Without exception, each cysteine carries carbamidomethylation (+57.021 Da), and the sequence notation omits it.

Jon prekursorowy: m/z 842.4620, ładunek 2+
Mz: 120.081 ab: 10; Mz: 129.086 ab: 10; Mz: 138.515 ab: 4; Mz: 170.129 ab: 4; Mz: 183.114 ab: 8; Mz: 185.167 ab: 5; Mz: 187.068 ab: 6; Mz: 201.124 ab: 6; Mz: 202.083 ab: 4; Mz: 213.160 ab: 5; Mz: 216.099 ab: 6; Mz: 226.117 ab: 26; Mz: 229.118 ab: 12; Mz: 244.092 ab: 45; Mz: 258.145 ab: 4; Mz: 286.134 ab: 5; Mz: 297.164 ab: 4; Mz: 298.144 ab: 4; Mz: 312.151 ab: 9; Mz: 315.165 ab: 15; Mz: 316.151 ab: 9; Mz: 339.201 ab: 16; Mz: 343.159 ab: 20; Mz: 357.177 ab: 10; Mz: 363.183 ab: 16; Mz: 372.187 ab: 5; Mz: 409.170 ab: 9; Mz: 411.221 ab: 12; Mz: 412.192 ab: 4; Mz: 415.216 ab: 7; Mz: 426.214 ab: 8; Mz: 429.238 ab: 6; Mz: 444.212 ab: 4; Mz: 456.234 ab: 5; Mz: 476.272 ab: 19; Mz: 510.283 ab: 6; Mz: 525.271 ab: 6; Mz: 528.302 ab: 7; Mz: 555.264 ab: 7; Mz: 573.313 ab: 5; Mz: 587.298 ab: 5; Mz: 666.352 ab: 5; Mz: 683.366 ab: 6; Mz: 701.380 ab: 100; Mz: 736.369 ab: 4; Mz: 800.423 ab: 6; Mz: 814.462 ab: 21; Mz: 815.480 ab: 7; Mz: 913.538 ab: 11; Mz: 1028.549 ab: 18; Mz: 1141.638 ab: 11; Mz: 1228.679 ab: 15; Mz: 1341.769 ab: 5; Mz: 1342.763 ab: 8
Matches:
#1 GGEVLSLDVLPQLSEK | confident
Mods: none
Chemical formula: C74H126N18O26
Calculated monoisotopic mass: 1682.9091 Da
Bonds covered: 10 of 15
Protein match: Pyridine nucleotide-disulphide oxidoreductase (SP_0741, A0A0H2UPF6)
Location: 248-263
Protein's organism: Streptococcus pneumoniae
Observed mass: 1682.909 Da
What each peak is:
int LS-18 183.114
int GE 187.068
int LS 201.124
int VL 213.160
a3 216.099
int PQ 226.117
int EV 229.118
b3 244.092
y2-18 258.145
a4 315.165
int SLD 316.151
int LPQ 339.201
b4 343.159
y3 363.183
int SLDV 415.216
y4 476.272
b6-18 525.271
y5-17 587.298
y6-18 683.366
y6 701.380
y7 814.462
y8 913.538
y9 1028.549
y10 1141.638
y11 1228.679
y12 1341.769
y12 M+1 1342.763

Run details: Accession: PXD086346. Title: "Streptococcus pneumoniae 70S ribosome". Material from Streptococcus pneumoniae TIGR4 was analysed. The digest was prepared with trypsin. Note that the instrument was Q Exactive HF.